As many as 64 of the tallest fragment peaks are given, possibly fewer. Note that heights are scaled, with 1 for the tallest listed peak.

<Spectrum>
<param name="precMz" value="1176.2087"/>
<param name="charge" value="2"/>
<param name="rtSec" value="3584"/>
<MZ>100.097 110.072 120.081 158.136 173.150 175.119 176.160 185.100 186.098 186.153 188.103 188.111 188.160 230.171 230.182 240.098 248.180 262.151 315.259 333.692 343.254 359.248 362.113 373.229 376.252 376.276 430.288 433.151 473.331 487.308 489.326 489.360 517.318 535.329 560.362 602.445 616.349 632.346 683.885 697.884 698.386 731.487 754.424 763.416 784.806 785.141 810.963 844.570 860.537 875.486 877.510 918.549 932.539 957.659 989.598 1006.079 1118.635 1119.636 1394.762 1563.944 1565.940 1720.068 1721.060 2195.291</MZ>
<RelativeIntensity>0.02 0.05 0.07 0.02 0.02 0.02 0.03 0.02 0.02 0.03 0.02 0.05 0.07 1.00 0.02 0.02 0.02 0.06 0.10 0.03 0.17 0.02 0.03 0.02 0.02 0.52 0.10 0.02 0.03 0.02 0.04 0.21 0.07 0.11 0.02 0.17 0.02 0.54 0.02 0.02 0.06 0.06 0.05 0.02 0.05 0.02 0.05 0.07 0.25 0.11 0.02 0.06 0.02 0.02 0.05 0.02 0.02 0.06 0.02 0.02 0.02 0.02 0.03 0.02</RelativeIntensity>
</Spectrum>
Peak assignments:
mz,ion
120.081,imm(F)
230.171,intact tag
315.259,a1
343.254,b1
359.248,y1-NH3
376.276,y1
430.288,b2
487.308,internal K[TMT6plex]E
489.326,a3
489.360,y2
517.318,b3
602.445,y3
616.349,internal K[TMT6plex]EE
632.346,b4
697.884,b8++
731.487,y4
754.424,b9++
763.416,internal K[TMT6plex]EEF
810.963,b10++
844.570,y5
860.537,y10++
875.486,b11++
957.659,y6
989.598,b5
1394.762,b8
1720.068,y10
1721.060,y10 iso1
Rank 1: [TMT6plex]-LSSN[Deamidated]K[TMT6plex]EEFILEILK[TMT6plex] (confidence 0.99)
Modified residues: a TMT 6/10/11-plex tag on the N-terminus, deamidation on N4, a TMT 6/10/11-plex tag on K5 and a TMT 6/10/11-plex tag on K14
Molecular formula: C100[13C]12H186N19[15N]3O31
Theoretical neutral mass: 2350.3968 Da
Precursor error: +2.6 ppm
Residues the ladder does not order: E6-F8

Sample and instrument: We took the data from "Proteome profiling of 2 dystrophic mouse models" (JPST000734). Organism of origin: Mus musculus. Sample conditions: strain: C57BL/6 background; material: tibialis anterior muscle; health: mixed: healthy and Duchenne muscular dystrophy models; time: 16 weeks of age; multiplexed genotypes: wild type, mdx, mdx52 (3 mice each); fraction: IEF fraction 41. Digestion: trypsin. The instrument in this experiment was Q Exactive; ions were fragmented by HCD.